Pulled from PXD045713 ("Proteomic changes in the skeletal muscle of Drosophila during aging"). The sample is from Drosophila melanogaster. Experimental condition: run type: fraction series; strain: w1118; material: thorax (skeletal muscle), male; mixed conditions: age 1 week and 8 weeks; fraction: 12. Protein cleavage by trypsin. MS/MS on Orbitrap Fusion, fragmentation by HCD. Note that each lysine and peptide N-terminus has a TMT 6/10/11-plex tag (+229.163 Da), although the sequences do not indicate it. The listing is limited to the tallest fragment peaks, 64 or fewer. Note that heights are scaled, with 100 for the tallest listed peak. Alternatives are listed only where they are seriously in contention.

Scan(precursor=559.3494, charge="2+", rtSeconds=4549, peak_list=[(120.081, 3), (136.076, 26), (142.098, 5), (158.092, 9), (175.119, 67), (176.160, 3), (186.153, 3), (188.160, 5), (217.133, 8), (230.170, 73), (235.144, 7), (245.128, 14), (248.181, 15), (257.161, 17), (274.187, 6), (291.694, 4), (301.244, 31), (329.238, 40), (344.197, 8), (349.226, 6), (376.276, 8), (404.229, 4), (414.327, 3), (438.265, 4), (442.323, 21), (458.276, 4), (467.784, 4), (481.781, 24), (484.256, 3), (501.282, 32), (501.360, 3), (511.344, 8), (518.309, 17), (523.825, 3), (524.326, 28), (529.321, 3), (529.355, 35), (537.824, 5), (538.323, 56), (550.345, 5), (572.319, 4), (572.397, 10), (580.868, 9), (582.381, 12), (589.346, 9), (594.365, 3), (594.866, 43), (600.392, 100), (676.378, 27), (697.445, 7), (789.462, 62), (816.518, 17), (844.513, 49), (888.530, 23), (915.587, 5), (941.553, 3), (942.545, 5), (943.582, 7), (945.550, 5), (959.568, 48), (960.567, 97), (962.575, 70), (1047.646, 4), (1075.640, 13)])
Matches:
#1 VLSAPFVR (prob. 0.99)
Modifications: only the fixed ones; Formula: C50[13C]4H89N12[15N]O12; Calculated mass: 1116.6858 Da; Mass error: -1.4 ppm; Observed mass: 1116.684 Da; Order not shown by the fragments: none
Fragment assignments: 120.08 imm. F, 158.09 y1-17, 175.12 y1, 217.13 internal PF-28, 230.17 cleaved tag, 245.13 internal PF, 257.16 y2-17, 274.19 y2, 301.24 a1, 329.24 b1, 344.20 internal PFV, 404.23 y3-17, 414.33 a2, 442.32 b2, 501.28 y4-17, 501.36 a3, 511.34 b3-18, 518.31 y4, 529.36 b3, 550.35 precursor-18^2, 572.32 y5-17, 572.40 a4, 582.38 b4-18, 589.35 y5, 600.39 b4, 676.38 y6, 697.45 b5, 789.46 y7, 816.52 a6, 844.51 b6, 915.59 a7, 943.58 b7